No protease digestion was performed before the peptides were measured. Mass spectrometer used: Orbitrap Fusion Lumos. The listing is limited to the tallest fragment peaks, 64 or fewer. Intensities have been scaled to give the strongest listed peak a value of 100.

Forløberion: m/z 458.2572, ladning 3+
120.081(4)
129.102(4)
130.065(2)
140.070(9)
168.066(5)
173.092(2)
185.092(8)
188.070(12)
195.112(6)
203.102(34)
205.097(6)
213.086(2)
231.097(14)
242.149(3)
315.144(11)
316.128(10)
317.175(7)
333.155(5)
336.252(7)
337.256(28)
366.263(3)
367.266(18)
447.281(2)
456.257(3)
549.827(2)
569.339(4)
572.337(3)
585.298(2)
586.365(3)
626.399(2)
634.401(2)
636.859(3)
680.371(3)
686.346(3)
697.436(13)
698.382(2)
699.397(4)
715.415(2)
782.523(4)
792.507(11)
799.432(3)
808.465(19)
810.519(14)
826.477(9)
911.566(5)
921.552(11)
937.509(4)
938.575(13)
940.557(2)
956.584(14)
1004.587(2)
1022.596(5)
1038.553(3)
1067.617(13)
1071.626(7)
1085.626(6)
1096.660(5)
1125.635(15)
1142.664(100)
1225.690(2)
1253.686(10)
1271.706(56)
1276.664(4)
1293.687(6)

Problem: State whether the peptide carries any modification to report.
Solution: No, none.

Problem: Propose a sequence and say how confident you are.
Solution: TEALRDLKIQW
ID confidence: very high, 99%
Next best: n/a

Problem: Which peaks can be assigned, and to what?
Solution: 1142.664 (y9+), 1271.706 (y10+), 203.102 (a2+), 1125.635 (y9-NH3+), 231.097 (b2+), 315.144 (y2-H2O+), 1253.686 (y10-H2O+), 316.128 (y2-NH3+), 1071.626 (y8+), 205.097 (y1+), 1022.596 (b9-H2O+), 333.155 (y2+), 242.149 (int. IQ), 456.257 (int. ALRD), 799.432 (b7+), 686.346 (b6+), 213.086 (b2-H2O+)

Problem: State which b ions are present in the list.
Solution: b2, b6 and b7.

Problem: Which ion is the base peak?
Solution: The signal at m/z 1142.664 is annotated y9+: the last 9 residues (ALRDLKIQW), charge 1+.